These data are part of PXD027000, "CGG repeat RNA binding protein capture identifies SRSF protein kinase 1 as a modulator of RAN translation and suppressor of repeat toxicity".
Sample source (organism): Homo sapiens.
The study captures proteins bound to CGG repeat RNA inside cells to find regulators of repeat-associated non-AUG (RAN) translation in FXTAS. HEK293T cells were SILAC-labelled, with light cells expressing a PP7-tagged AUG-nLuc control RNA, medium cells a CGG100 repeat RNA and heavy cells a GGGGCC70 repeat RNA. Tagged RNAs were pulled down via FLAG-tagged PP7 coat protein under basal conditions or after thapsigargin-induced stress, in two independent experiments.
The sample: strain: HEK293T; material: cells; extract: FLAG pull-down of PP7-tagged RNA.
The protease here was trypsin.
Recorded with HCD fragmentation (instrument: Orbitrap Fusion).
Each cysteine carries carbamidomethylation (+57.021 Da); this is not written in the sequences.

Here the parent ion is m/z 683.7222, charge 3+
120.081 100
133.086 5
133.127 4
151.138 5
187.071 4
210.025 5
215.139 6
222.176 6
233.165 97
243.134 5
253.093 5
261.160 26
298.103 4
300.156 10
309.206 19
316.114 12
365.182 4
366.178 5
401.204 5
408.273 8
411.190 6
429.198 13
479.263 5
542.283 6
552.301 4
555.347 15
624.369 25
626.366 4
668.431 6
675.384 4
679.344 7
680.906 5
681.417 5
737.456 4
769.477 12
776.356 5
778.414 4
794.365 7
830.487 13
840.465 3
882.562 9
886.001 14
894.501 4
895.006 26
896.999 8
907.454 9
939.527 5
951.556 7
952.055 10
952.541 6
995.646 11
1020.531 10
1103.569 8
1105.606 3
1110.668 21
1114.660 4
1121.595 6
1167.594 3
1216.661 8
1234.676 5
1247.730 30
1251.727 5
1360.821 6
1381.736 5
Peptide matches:
1. FLEGELIHDLLTIFVSAK(+4) - 0.99
PTMs: a SILAC label on K18 | Elemental formula: C97H149[2H]4N21O27 | Monoisotopic mass: 2048.1496 Da | Error: -2.3 ppm | Backbone bonds with an ion: 16 of 17 | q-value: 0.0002 | Protein's organism: Homo sapiens | Precursor neutral mass: 2048.145 Da | Residues whose order the peaks leave open: G4-E5
Fragment matches:
120.081  immonium F
233.165  a2
1247.730  y11
261.160  b2
895.006  y16^2
624.369  y11^2
1110.668  y10
309.206  y3
555.347  y5
886.001  y16-H2O^2
830.487  y15^2
429.198  LEGE internal
316.114  EGE internal
769.477  y7
995.646  y9
300.156  LEG internal
952.055  y17^2 iso1
882.562  y8
408.273  y4
951.556  y17^2
1360.821  y12
222.176  y2
668.431  y6
215.139  LT internal
243.134  LE internal
680.906  y12^2
1381.736  b12
366.178  IHD internal
151.138  y1
479.263  LIHD internal
253.093  HD internal
298.103  EGE-H2O internal
133.127  y1-H2O
737.456  y13^2
187.071  EG internal
1167.594  b10